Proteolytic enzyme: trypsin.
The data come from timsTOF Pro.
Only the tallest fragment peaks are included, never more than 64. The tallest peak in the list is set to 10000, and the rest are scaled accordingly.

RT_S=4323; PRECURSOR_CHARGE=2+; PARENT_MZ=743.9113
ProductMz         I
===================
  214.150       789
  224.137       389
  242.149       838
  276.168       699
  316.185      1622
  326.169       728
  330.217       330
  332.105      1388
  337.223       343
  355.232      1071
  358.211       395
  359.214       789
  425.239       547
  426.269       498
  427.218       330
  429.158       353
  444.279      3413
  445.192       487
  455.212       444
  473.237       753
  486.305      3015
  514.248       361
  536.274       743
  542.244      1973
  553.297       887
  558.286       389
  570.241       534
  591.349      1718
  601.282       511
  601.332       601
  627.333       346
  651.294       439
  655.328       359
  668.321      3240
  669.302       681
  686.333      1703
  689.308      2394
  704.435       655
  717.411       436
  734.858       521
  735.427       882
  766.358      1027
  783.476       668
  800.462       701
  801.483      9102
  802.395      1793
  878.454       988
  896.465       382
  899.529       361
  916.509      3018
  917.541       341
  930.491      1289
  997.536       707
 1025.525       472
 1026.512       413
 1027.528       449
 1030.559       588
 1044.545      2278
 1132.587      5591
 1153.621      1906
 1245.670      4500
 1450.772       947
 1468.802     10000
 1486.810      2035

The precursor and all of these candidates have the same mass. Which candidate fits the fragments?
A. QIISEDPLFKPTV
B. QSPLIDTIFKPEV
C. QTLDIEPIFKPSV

Result: A, QIISEDPLFKPTV.

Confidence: firm, 99%
Assigned peaks:
224.137 b2-H2O+
242.149 b2+
276.168 internal-FK
316.185 y3+
326.169 internal-DPL
332.105 internal-SED
337.223 b3-H2O+
355.232 b3+
358.211 internal-PLF
425.239 b4-NH3+
426.269 y4-H2O+
429.158 internal-SEDP
444.279 y4+
445.192 internal-ISED
455.212 internal-EDPL
473.237 internal-DPLF
486.305 internal-PLFK
553.297 b5-H2O+
558.286 y10-NH3++
591.349 y5+
668.321 b6-H2O+
669.302 b6-NH3+
686.333 b6+
704.435 y6+
766.358 b7-NH3+
783.476 y7-H2O+
801.483 y7+
878.454 b8-H2O+
896.465 b8+
916.509 y8+
1025.525 b9-H2O+
1026.512 b9-NH3+
1132.587 y10+
1153.621 b10-H2O+
1245.670 y11+
1486.810 prec+